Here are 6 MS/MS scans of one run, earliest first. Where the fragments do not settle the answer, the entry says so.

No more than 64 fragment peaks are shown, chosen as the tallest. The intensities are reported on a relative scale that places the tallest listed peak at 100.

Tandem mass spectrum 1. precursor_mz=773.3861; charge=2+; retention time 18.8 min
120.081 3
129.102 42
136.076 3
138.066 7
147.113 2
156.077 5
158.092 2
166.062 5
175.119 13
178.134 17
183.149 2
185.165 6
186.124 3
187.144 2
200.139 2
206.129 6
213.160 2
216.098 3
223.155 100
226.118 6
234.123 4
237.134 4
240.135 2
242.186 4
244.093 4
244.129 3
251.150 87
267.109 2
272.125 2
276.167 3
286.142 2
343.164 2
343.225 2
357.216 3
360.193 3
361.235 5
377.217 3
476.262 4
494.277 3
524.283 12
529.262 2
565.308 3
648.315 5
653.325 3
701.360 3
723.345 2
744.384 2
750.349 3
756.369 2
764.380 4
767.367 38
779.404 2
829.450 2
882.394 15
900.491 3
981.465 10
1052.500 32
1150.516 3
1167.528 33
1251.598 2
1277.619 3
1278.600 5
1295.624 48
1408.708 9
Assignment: HLKDAVDNEFTTR [0.99]
Mods: none; Calculated mass: 1544.7583 Da; Bonds covered: 12 of 12; Source protein: 40S ribosomal protein S4 (AA0117_g1946, A0A177E256); Precursor neutral mass: 1544.758 Da
Assignments: 175.119 y1, 276.167 y2, 377.217 y3, 524.283 y4, 653.325 y5, 767.367 y6, 882.394 y7, 981.465 y8, 1052.500 y9, 1167.528 y10, 1295.624 y11, 648.315 y11^2, 1408.708 y12, 251.150 b2, 494.277 b4, 565.308 b5, 779.404 b7, 158.092 y1-NH3, 750.349 y6-NH3, 1277.619 y11-H2O, 1278.600 y11-NH3, 361.235 b3-H2O, 476.262 b4-H2O, 223.155 a2, 764.380 prec-H2O^2, 216.098 internal NE-CO, 242.186 internal LK, 244.093 internal NE, 244.129 internal KD, 286.142 internal DAV, 357.216 internal LKD, 120.081 imm(F)

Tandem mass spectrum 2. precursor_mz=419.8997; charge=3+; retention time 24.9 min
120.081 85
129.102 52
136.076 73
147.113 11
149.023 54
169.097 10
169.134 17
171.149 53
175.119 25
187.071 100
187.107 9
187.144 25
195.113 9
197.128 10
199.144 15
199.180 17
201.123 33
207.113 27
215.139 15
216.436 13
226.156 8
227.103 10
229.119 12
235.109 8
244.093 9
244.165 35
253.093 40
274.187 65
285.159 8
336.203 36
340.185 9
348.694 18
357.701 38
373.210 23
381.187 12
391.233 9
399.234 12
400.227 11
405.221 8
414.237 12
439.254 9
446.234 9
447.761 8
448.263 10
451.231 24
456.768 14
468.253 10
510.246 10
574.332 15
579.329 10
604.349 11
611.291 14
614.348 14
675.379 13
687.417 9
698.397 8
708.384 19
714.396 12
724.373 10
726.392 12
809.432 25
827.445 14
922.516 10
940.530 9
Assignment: VVHDKFTIIEG [0.99]
Mods: none; Calculated mass: 1256.6765 Da; Bonds covered: 7 of 10; Precursor neutral mass: 1256.677 Da
Assignments: 199.144 b2, 336.203 b3, 451.231 b4, 579.329 b5, 726.392 b6, 827.445 b7, 940.530 b8, 187.071 y2-H2O, 708.384 b6-H2O, 809.432 b7-H2O, 405.221 b7-H2O^2, 922.516 b8-H2O, 171.149 a2, 698.397 a6, 381.187 internal HDK, 120.081 imm(F)

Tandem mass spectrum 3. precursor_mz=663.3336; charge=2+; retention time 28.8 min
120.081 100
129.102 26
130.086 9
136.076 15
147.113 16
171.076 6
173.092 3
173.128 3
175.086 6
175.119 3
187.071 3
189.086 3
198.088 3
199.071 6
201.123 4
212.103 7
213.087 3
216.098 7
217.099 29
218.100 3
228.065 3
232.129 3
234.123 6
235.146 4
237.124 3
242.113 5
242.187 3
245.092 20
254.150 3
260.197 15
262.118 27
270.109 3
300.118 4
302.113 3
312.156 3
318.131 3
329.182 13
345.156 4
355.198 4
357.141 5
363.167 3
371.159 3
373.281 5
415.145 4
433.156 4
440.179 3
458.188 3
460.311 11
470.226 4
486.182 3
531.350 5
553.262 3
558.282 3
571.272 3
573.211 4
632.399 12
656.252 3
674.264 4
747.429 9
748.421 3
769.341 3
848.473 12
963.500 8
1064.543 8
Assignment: FNTDTDTASIIK [0.99]
Mods: none; Calculated mass: 1324.6511 Da; Bonds covered: 10 of 11; Source protein: UTP--glucose-1-phosphate uridylyltransferase (AA0117_g7352, A0A177DF97); Precursor neutral mass: 1324.653 Da
Assignments: 147.113 y1, 260.197 y2, 373.281 y3, 460.311 y4, 531.350 y5, 632.399 y6, 747.429 y7, 848.473 y8, 963.500 y9, 1064.543 y10, 262.118 b2, 363.167 b3, 129.102 y1-H2O, 130.086 y1-NH3, 242.187 y2-H2O, 245.092 b2-NH3, 345.156 b3-H2O, 234.123 a2, 173.092 internal TA, 173.128 internal SI-CO, 198.088 internal NT-H2O, 201.123 internal SI, 216.098 internal NT, 300.118 internal TDT-H2O, 318.131 internal TDT, 433.156 internal TDTD, 120.081 imm(F)

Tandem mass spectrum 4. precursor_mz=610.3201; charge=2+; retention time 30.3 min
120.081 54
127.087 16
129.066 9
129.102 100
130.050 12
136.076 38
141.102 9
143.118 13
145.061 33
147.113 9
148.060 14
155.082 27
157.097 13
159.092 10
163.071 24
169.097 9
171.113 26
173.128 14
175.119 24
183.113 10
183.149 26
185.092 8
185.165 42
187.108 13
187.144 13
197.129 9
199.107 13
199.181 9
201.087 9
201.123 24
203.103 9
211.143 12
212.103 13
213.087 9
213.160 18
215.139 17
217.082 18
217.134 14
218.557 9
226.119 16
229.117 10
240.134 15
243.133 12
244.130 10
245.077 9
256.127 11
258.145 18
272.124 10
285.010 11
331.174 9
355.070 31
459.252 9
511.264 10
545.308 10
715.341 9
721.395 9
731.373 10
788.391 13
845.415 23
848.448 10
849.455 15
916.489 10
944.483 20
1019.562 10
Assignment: VGGPFSKDGVIGS [0.75]
Precursor neutral mass: 1218.626 Da
Assignments: 163.071 y2, 157.097 b2, 788.391 b8, 845.415 b9, 944.483 b10, 145.061 y2-H2O, 258.145 y3-H2O, 129.102 a2, 916.489 a10, 212.103 internal GGP, 272.124 internal DGV, 120.081 imm(F)

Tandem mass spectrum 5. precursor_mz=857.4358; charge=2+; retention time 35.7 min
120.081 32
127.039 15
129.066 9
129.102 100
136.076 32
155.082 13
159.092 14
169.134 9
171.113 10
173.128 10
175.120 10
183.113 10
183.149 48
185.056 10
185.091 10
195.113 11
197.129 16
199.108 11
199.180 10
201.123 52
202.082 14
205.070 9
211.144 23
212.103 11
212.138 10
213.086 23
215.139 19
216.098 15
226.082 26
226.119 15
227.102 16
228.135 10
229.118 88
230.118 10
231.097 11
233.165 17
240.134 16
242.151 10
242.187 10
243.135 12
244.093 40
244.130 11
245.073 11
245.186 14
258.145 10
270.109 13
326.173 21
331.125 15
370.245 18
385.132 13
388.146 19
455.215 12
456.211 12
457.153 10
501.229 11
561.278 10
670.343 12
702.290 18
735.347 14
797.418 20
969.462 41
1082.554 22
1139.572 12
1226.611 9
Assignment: KLQTGGPDGDLGSNEIL [0.90]
Mods: none; Calculated mass: 1712.8581 Da; Bonds covered: 8 of 16; Precursor neutral mass: 1712.857 Da
Assignments: 245.186 y2, 242.187 b2, 370.245 b3, 797.418 b8, 969.462 b10, 1082.554 b11, 1139.572 b12, 1226.611 b13, 735.347 b15^2, 561.278 b12-H2O^2

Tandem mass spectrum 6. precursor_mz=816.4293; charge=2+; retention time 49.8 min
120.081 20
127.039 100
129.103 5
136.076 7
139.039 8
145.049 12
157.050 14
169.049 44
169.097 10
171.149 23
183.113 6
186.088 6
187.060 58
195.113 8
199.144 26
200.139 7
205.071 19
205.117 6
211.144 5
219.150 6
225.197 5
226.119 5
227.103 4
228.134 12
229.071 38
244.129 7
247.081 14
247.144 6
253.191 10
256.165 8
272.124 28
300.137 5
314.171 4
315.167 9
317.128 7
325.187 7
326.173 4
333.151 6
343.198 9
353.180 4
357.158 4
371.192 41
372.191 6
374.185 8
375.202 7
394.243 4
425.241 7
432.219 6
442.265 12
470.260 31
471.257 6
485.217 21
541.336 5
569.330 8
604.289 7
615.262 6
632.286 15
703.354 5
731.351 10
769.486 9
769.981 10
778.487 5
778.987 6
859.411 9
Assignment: VVVDGVPAMGQFVQVS [0.55]
Precursor neutral mass: 1630.844 Da
Assignments: 205.117 y2, 199.144 b2, 470.260 b5, 569.330 b6, 315.167 y3-H2O, 171.149 a2, 442.265 a5, 541.336 a6, 120.081 imm(F)

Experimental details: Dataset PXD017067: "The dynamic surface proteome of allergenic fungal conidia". Conditions of this sample: organism: Alternaria alternata; material: resting conidia. Enzyme used for proteolysis: trypsin. MS instrument: Q Exactive.